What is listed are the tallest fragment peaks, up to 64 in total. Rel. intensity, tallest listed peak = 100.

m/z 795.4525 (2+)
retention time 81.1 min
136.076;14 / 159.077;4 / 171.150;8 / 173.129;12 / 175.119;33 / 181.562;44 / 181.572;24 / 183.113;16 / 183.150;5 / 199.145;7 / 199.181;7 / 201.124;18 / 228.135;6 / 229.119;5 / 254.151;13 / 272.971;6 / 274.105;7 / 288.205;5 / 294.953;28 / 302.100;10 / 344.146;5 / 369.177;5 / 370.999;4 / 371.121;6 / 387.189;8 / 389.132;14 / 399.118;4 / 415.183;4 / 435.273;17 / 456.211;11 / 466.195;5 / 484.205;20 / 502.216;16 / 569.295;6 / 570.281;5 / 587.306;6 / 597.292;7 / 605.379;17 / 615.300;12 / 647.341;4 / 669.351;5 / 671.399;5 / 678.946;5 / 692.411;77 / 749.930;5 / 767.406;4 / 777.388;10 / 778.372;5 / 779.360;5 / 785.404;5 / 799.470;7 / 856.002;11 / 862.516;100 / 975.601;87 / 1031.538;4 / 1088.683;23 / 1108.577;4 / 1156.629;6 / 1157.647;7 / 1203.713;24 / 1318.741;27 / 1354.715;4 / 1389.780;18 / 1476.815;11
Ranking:
* LSADDLLK[Acetyl]SK[Acetyl]FIR | 90%
Error: +5.0 ppm | Explained intensity: 69% | Protein match: Serine/threonine-protein kinase KIC1 (KIC1, P38692) | Position in protein: 265-277 | Species: Saccharomyces cerevisiae | Observed mass: 1588.890 Da
Matched peaks: 175.119 (y1+) | 288.205 (y2+) | 435.273 (y3+) | 605.379 (y4+) | 692.411 (y5+) | 862.516 (y6+) | 975.601 (y7+) | 1088.683 (y8+) | 1203.713 (y9+) | 1318.741 (y10+) | 1389.780 (y11+) | 1476.815 (y12+) | 201.124 (b2+) | 387.189 (b4+) | 502.216 (b5+) | 615.300 (b6+) | 183.113 (b2-H2O+) | 254.151 (b3-H2O+) | 369.177 (b4-H2O+) | 484.205 (b5-H2O+) | 597.292 (b6-H2O+) | 173.129 (a2+) | 587.306 (a6+) | 159.077 (int. SA) | 229.119 (int. DL) | 274.105 (int. SAD) | 302.100 (int. ADD) | 344.146 (int. DDL) | 389.132 (int. SADD) | 415.183 (int. ADDL)

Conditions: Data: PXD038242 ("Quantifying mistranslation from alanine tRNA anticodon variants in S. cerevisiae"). Origin (species): Saccharomyces cerevisiae. The sample: material: cells; medium: medium lacking leucine and uracil. Enzyme: trypsin. The peptide ions were fragmented by HCD; the mass spectrometer was Orbitrap Eclipse.